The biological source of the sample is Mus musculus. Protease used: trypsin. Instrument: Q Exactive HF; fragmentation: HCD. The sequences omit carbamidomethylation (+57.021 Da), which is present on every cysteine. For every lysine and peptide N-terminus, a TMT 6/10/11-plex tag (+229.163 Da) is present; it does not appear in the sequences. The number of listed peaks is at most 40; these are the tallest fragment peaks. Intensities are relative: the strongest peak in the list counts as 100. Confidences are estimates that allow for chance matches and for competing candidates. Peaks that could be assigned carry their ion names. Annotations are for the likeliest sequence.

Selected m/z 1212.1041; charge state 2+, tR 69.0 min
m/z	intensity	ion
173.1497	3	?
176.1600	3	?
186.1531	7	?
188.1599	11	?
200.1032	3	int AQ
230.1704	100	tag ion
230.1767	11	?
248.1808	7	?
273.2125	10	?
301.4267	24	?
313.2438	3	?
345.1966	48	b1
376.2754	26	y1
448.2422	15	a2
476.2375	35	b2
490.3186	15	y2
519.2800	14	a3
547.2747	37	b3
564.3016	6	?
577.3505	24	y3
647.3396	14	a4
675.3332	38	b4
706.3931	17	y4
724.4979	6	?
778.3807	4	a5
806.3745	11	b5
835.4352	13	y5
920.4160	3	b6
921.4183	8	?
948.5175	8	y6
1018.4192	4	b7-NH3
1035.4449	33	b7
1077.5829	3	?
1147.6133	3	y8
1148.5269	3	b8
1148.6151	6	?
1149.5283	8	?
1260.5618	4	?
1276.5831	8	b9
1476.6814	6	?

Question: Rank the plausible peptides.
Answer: DMAQMNDLQAQIEESNK (99%)

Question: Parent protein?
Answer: Unconventional myosin-XVIIIa (Myo18a, Q9JMH9), residues 1768 to 1784.